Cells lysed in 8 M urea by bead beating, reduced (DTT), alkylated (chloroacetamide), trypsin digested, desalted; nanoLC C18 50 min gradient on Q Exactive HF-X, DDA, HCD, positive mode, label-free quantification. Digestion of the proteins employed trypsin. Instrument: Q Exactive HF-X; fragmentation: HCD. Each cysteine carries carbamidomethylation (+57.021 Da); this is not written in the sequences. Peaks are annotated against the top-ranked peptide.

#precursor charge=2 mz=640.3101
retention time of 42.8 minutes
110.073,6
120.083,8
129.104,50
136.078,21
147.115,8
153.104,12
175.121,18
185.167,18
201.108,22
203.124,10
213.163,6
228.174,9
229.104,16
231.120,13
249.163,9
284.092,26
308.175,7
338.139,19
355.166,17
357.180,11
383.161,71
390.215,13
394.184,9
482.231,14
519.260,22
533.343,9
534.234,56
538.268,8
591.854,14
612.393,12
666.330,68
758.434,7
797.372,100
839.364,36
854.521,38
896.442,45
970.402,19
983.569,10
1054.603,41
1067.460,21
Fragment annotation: 175.121 -> y1, 538.268 -> y4, 839.364 -> y7, 970.402 -> y8, 1067.460 -> y9, 534.234 -> y9++, 213.163 -> b2, 383.161 -> y6-NH3++, 185.167 -> a2, 120.083 -> imm. F
Top candidate: LVPMGEDFSER
Probability correct: 99%
Could also be: none
Modified residues: none; Elemental formula: C55H86N14O19S; Error: +11.1 ppm; Share of listed intensity explained: 28%; Bond coverage: 5 of 10; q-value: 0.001; Observed mass: 1278.606 Da